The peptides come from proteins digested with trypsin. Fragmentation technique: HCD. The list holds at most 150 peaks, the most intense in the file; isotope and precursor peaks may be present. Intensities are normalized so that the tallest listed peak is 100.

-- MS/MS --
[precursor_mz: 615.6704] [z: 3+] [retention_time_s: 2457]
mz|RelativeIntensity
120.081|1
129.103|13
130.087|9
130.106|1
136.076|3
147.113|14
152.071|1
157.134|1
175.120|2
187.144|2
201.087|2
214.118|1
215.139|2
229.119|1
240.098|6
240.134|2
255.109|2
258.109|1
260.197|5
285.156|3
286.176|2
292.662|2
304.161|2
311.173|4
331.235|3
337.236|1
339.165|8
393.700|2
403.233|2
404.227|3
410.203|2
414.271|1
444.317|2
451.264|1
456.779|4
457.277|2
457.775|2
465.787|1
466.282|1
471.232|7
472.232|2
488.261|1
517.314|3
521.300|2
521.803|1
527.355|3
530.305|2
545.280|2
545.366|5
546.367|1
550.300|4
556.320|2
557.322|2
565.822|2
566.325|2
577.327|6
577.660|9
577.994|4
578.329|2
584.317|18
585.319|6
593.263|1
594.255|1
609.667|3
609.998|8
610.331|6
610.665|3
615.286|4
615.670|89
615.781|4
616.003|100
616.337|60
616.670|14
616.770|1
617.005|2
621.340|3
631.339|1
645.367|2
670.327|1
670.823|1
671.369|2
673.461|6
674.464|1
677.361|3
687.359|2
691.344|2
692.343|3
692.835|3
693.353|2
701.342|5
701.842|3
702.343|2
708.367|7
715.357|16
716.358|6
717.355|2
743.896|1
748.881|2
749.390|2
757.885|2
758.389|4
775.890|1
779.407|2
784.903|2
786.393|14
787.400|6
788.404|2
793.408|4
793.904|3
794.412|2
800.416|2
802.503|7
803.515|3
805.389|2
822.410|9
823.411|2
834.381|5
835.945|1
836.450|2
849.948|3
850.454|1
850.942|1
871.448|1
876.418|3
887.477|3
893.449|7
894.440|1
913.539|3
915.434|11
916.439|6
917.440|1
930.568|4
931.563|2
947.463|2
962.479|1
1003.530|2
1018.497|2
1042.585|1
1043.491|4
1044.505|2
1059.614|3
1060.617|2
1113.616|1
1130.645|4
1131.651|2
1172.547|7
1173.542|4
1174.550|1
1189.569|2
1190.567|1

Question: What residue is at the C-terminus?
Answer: Lysine, K.

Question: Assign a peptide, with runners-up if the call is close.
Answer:
1. DRAQLMAEQEKTLALK 0.99

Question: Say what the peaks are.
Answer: y1 147.113, y2 260.197, y3 331.235, y4 444.317, y5 545.366, y6 673.461, y6^2 337.236, y7 802.503, y8 930.568, y8^2 465.787, y9 1059.614, y9^2 530.305, y10 1130.645, y10^2 565.822, y11^2 631.339, y15^3 577.327, b4 471.232, b5 584.317, b5^2 292.662, b6 715.357, b7 786.393, b7^2 393.700, b8 915.434, b9 1043.491, b10 1172.547, b12^2 701.342, b13^2 757.885, b14^2 793.408, b15^2 849.948, y1-H2O 129.103, y1-NH3 130.087, y5-H2O 527.355, y8-NH3 913.539, y8-H2O^2 456.779, y9-NH3 1042.585, y9-H2O^2 521.300, y10-NH3 1113.616, b2-NH3 255.109, b12-H2O^2 692.343, b12-NH3^2 692.835, b13-H2O^2 748.881, b14-NH3^2 784.903, a5 556.320, a6 687.359, p-H2O^3 609.667, p-NH3^3 609.998, p^3 615.670, internal-TL-CO 187.144, internal-AE 201.087, internal-TL 215.139, internal-EQ-H2O 240.098, internal-EQ 258.109, internal-TLA 286.176, internal-KTLA 414.271, y1-H2O iso1 130.106, y8-H2O^2 iso1 457.277, y8-H2O^2 iso2 457.775, b4 iso1 472.232, y9-H2O^2 iso1 521.803, y5 iso1 546.367, a5 iso1 557.322, y10^2 iso1 566.325, y15^3 iso1 577.660, y15^3 iso2 577.994, y15^3 iso3 578.329, b5 iso1 585.319, p-NH3^3 iso1 610.331, p-NH3^3 iso2 610.665, p^3 iso1 616.003, p^3 iso2 616.337, p^3 iso3 616.670, y6 iso1 674.464, b12^2 iso1 701.842, b12^2 iso2 702.343, b6 iso1 716.358, b6 iso2 717.355, b13^2 iso1 758.389, b7 iso1 787.400, b7 iso2 788.404, b14^2 iso1 793.904, b14^2 iso2 794.412, b15^2 iso1 850.454, b8 iso1 916.439, b8 iso2 917.440, y8 iso1 931.563, y9 iso1 1060.617, y10 iso1 1131.651, b10 iso1 1173.542, b10 iso2 1174.550